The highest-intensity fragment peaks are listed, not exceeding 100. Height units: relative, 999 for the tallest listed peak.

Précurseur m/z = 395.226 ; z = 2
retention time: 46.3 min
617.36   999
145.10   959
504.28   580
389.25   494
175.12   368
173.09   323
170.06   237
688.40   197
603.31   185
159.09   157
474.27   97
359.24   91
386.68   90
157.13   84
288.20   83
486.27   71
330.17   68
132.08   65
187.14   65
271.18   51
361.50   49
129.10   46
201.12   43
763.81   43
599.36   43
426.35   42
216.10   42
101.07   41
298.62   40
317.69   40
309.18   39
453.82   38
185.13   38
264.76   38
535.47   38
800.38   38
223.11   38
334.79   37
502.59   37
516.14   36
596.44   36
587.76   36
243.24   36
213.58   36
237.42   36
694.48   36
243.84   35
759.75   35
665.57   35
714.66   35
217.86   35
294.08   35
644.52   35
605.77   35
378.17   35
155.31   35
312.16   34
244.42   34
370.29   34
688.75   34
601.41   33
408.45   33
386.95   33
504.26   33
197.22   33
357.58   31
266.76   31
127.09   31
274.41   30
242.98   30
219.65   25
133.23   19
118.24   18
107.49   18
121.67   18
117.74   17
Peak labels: [(145.10, "a2"), (157.13, "int(AL-CO)"), (173.09, "b2"), (175.12, "y1"), (185.13, "int(AL)"), (271.18, "y2-NH3"), (288.20, "y2"), (309.18, "y5(2+)"), (312.16, "int(LDT-H2O)"), (330.17, "int(LDT)"), (389.25, "y3"), (486.27, "y4-H2O"), (504.28, "y4"), (617.36, "y5"), (688.40, "y6")]
Interpretation: TALDTLR
Certainty: 0.99
Could also be: none found

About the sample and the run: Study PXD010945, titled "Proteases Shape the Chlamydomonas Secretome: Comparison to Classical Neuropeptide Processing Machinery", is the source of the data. The sample originates from Chlamydomonas reinhardtii. Conditions of this sample: material: soluble secretome of mating gametes; extract: SDS-PAGE gel slice, tryptic digest. The protease used was trypsin. Mass spectrometer used: Orbitrap Fusion.